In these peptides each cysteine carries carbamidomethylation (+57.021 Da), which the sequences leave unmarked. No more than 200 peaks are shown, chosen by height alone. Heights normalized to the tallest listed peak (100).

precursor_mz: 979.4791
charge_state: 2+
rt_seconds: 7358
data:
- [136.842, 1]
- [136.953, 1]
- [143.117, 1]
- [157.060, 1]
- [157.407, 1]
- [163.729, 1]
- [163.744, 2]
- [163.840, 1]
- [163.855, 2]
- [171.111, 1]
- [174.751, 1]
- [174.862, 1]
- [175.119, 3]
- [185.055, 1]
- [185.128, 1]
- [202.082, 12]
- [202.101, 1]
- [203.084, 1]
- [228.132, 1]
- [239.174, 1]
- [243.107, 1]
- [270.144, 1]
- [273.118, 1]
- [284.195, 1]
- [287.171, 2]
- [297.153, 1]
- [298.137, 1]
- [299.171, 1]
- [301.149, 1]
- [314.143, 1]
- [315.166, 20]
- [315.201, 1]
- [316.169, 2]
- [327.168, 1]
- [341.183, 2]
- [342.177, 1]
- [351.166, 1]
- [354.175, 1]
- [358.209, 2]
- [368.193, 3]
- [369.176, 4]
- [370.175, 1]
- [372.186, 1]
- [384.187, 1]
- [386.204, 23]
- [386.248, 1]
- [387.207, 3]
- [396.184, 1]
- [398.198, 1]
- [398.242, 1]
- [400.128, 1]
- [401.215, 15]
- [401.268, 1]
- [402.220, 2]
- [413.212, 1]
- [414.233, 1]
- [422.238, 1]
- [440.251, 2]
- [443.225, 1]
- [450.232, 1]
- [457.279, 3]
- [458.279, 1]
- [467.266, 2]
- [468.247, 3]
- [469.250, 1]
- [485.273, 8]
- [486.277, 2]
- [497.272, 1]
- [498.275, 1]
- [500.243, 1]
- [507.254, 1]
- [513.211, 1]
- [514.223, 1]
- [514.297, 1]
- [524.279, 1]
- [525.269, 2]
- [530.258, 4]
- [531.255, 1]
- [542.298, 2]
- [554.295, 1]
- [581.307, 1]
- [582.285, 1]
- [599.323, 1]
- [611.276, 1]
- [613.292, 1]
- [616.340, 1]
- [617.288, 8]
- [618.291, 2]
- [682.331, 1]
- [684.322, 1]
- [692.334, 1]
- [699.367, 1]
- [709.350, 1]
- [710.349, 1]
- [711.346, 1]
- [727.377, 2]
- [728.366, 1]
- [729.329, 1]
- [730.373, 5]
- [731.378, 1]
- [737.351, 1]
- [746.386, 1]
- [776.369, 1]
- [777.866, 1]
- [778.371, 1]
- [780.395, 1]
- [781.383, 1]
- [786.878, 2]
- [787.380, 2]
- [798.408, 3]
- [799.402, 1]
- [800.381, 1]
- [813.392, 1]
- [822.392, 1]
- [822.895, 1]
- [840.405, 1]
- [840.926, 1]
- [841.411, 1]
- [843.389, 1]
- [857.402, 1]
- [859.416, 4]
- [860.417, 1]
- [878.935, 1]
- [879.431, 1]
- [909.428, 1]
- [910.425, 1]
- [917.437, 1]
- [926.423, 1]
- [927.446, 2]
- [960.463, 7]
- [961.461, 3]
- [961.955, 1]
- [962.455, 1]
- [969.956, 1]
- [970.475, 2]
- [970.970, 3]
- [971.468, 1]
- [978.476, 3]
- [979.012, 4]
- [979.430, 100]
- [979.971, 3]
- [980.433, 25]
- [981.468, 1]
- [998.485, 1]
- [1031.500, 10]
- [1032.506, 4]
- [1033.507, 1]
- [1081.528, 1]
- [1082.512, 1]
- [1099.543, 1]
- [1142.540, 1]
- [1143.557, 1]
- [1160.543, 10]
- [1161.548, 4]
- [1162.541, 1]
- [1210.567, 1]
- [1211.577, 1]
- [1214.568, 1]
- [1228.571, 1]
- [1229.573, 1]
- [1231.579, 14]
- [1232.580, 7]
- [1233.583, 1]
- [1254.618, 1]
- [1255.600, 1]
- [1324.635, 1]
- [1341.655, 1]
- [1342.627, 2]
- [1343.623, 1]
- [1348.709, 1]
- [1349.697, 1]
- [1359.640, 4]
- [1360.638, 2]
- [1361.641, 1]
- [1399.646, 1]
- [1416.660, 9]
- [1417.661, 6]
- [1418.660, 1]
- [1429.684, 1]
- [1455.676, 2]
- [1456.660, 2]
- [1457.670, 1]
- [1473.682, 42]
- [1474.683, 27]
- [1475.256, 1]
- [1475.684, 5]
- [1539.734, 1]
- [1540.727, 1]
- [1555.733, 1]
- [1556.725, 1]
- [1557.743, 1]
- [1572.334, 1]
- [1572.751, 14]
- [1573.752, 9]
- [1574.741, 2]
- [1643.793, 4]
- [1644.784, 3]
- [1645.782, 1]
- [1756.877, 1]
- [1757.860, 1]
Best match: SNLAVGGQAEATELSEPER
Probability: 99%
Could also be: none
Elemental formula: C80H132N24O33; Precursor mass error: +2.4 ppm; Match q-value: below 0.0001; Observed mass: 1956.944 Da; Residues whose order the peaks leave open: S1-N2, P17-E18
Matched peaks: 175.119 = y1, 401.215 = y3, 530.258 = y4, 617.288 = y5, 730.373 = y6, 859.416 = y7, 960.463 = y8, 1031.500 = y9, 1160.543 = y10, 1231.579 = y11, 1359.640 = y12, 1416.660 = y13, 1473.682 = y14, 737.351 = y14^2, 1572.751 = y15, 786.878 = y15^2, 1643.793 = y16, 822.392 = y16^2, 1756.877 = y17, 878.935 = y17^2, 202.082 = b2, 315.166 = b3, 386.204 = b4, 485.273 = b5, 542.298 = b6, 727.377 = b8, 798.408 = b9, 927.446 = b10, 998.485 = b11, 1099.543 = b12, 1228.571 = b13, 1341.655 = b14, 384.187 = y3-NH3, 507.254 = y9-H2O^2, 1142.540 = y10-H2O, 1399.646 = y13-NH3, 1455.676 = y14-H2O, 1456.660 = y14-NH3, 1555.733 = y15-NH3, 777.866 = y15-H2O^2, 778.371 = y15-NH3^2, 813.392 = y16-H2O^2, 185.055 = b2-NH3, 297.153 = b3-H2O, 298.137 = b3-NH3, 368.193 = b4-H2O, 369.176 = b4-NH3, 467.266 = b5-H2O, 468.247 = b5-NH3, 524.279 = b6-H2O, 525.269 = b6-NH3, 581.307 = b7-H2O, 582.285 = b7-NH3, 710.349 = b8-NH3, 780.395 = b9-H2O, 781.383 = b9-NH3, 910.425 = b10-NH3, 981.468 = b11-NH3, 1081.528 = b12-H2O, 1082.512 = b12-NH3, 1210.567 = b13-H2O, 1324.635 = b14-NH3, 1539.734 = b16-H2O, 287.171 = a3, 358.209 = a4, 457.279 = a5, 514.297 = a6, 970.475 = prec-H2O^2, 143.117 = internal AV-CO, 171.111 = internal AV, 185.128 = internal LA, 228.132 = internal NL, 243.107 = internal GGQ, 284.195 = internal LAV, 299.171 = internal NLA, 314.143 = internal GGQA, 342.177 = internal VGGQ, 398.242 = internal NLAV, 203.084 = b2 13C, 316.169 = b3 13C, 387.207 = b4 13C, 402.220 = y3 13C, 458.279 = a5 13C, 469.250 = b5-NH3 13C, 486.277 = b5 13C, 618.291 = y5 13C, 731.378 = y6 13C, 787.380 = y15^2 13C, 822.895 = y16^2 13C, 860.417 = y7 13C, 879.431 = y17^2 13C, 961.461 = y8 13C, 970.970 = prec-H2O^2 13C, 971.468 = prec-H2O^2 13C2, 1032.506 = y9 13C, 1033.507 = y9 13C2, 1161.548 = y10 13C, 1211.577 = b13-H2O 13C, 1229.573 = b13 13C, 1232.580 = y11 13C, 1233.583 = y11 13C2, 1360.638 = y12 13C, 1361.641 = y12 13C2, 1417.661 = y13 13C, 1418.660 = y13 13C2, 1457.670 = y14-NH3 13C, 1474.683 = y14 13C, 1475.684 = y14 13C2, 1540.727 = b16-H2O 13C, 1556.725 = y15-NH3 13C, 1573.752 = y15 13C, 1644.784 = y16 13C, 1645.782 = y16 13C2

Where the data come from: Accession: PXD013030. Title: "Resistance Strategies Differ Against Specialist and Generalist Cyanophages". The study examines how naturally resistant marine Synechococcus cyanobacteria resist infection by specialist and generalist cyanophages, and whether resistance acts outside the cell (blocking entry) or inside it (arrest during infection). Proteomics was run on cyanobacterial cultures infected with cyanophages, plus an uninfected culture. Experimental condition: organism: Synechococcus; treatment: cyanophage infection. The peptides come from proteins digested with trypsin. Setup: Q Exactive, HCD.